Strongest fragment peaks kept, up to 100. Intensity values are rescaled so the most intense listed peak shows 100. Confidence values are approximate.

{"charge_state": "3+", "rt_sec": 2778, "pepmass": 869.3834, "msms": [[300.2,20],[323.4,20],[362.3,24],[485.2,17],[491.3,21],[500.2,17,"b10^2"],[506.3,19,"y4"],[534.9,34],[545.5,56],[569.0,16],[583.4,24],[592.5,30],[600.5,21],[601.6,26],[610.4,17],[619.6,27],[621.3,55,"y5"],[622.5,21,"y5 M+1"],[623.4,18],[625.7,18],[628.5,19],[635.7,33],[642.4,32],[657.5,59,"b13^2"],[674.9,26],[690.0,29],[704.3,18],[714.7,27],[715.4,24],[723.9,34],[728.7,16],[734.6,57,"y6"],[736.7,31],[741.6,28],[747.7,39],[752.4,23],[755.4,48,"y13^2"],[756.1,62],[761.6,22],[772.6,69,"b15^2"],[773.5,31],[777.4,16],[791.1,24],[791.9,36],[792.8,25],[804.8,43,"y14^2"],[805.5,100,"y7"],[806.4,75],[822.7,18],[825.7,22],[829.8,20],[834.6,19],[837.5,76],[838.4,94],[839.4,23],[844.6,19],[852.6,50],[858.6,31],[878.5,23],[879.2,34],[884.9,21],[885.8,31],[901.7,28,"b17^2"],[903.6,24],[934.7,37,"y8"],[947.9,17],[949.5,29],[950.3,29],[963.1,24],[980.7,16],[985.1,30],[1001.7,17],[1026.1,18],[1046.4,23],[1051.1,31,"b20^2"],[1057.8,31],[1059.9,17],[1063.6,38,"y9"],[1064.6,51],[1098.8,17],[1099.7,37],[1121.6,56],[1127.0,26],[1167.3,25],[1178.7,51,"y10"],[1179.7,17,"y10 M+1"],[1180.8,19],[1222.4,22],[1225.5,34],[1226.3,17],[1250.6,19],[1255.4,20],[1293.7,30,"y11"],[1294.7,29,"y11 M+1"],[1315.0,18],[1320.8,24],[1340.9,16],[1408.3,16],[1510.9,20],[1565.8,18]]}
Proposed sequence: ASNGNARPETVTN[+0.9840]DDEEALDEETK
P(correct): 0.45
Lower-ranked matches: ASN[+0.9840]GNARPETVTNDDEEALDEETK [0.40]; ASNGN[+0.9840]ARPETVTNDDEEALDEETK [0.10]
The peaks do not settle the modification site.
Organism: Homo sapiens

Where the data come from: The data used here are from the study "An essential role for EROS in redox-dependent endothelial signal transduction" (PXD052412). The sample derives from Homo sapiens. The proteins were cleaved with trypsin. Run on LTQ Orbitrap Elite, fragmented with CID. Fragment masses are of low resolution, good to about 0.5 m/z.